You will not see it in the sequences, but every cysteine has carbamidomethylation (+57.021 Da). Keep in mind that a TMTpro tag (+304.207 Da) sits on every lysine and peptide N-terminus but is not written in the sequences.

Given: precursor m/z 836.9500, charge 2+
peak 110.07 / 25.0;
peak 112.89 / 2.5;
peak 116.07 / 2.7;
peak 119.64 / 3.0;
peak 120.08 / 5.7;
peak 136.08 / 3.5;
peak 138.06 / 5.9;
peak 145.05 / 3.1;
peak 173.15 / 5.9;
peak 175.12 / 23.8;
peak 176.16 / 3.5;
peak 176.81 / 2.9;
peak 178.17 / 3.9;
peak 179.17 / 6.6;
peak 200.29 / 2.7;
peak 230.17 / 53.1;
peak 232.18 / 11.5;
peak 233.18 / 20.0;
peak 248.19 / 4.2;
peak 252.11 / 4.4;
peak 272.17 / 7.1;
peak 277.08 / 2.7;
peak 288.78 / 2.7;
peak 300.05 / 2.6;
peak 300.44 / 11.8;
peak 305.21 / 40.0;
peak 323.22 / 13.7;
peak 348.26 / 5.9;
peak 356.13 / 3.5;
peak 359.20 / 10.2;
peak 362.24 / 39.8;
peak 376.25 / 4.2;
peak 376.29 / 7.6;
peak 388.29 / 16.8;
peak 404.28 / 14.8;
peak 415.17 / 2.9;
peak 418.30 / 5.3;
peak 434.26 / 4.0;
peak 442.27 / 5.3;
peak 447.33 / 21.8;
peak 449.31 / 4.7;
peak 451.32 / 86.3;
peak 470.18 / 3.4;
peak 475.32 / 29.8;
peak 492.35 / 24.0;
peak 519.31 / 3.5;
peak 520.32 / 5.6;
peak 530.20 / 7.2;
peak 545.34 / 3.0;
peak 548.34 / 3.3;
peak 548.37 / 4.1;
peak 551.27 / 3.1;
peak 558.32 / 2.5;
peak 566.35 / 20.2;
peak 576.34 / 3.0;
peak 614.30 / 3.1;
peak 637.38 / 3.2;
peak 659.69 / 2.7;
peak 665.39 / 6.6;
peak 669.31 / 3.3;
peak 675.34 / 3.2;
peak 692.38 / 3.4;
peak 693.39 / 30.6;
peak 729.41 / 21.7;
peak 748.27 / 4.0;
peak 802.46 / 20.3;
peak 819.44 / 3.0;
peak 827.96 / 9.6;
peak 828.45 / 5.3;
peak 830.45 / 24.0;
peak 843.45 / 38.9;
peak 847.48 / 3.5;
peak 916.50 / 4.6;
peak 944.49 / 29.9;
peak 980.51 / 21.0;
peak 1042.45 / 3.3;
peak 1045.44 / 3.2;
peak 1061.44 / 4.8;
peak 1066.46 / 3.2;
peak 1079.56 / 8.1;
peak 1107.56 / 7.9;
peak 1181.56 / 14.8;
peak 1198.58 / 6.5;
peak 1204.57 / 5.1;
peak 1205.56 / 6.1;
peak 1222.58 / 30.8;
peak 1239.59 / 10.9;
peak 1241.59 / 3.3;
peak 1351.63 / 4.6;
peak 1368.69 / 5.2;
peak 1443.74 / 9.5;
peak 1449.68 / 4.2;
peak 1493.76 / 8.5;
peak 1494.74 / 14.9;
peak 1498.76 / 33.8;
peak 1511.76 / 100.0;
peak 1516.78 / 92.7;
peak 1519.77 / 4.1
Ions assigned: 451.32 -> y1; 566.35 -> y2; 729.41 -> y3; 843.45 -> y4; 980.51 -> y5; 1198.58 -> y6; 362.24 -> b1; 475.32 -> b2; 693.39 -> b3; 830.45 -> b4; 944.49 -> b5; 1107.56 -> b6; 1222.58 -> b7; 548.34 -> y2-H2O; 1181.56 -> y6-NH3; 1204.57 -> b7-H2O; 1205.56 -> b7-NH3; 447.33 -> a2; 665.39 -> a3; 802.46 -> a4; 916.50 -> a5; 1079.56 -> a6; 415.17 -> HNY internal; 470.18 -> W(diox)HN internal; 530.20 -> HNYD internal; 110.07 -> Imm-H; 136.08 -> Imm-Y; 305.21 -> tag ion
Ranked matches: {"GIW(diox)HNYDK": 0.90}
Molecular formula: C64[13C]14H115N15[15N]4O21
Theoretical neutral mass: 1671.8866 Da
Cleavages seen: 7 of 7
Protein: Creatine kinase S-type, mitochondrial (CKMT2, P17540)
Species: Homo sapiens
Neutral mass: 1671.885 Da

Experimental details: The sample was obtained from Homo sapiens. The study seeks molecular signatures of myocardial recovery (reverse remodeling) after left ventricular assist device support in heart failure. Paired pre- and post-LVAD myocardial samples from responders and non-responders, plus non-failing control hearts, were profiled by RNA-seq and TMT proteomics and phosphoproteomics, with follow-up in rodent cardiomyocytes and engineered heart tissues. Proteolysis: trypsin. Mass spectrometer used: Q Exactive HF-X. Note that fragments of known charge are reported as if singly charged.